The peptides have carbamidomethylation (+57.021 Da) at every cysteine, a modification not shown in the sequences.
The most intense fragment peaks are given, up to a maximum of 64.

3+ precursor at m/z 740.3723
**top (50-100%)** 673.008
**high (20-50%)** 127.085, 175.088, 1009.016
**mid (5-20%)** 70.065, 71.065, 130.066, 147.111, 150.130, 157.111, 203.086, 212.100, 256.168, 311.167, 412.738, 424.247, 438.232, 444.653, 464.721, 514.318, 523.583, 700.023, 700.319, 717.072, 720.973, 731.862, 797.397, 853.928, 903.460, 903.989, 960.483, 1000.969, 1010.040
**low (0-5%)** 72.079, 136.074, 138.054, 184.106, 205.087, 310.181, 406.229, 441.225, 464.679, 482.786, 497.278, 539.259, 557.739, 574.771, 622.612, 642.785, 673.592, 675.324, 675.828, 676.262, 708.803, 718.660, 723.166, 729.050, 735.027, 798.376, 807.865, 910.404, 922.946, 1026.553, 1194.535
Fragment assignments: {"147.111": "y1 +K", "310.181": "y2 +Y", "438.232": "y4 +GA", "675.324": "y13^2", "731.862": "y14^2 +L", "797.397": "y15^2 +M", "853.928": "y16^2 +L", "903.460": "y17^2 +V", "960.483": "y18^2 +N", "1009.016": "y19^2 +P", "673.008": "y19^3", "203.086": "b2 +AM", "1026.553": "b9", "175.088": "a2", "514.318": "internal LMLR", "70.065": "P immonium", "72.079": "V immonium", "136.074": "Y immonium", "675.828": "y13^2 13C"}
Best candidate: AMPNVLMLRPADGNETAGAYK
Certainty: confident, 99%
Modifications: none; Error: +3.4 ppm; Cleavages seen: 11 of 20; Order not shown by the fragments: A1-M2, P10-A17, G18-A19

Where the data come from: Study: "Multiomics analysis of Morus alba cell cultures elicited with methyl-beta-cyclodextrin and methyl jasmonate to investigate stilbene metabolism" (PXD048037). The sample was obtained from Morus alba. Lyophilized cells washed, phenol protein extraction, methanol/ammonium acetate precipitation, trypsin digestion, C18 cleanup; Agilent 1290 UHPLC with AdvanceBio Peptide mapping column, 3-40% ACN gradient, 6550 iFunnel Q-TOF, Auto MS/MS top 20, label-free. Experimental condition: material: suspension culture cells; extract: total protein, phenol extraction, tryptic digest; time: 48 h. Peptides were generated by digestion with trypsin. MS instrument: 6550 iFunnel Q-TOF LC/MS | fragmentation: CID.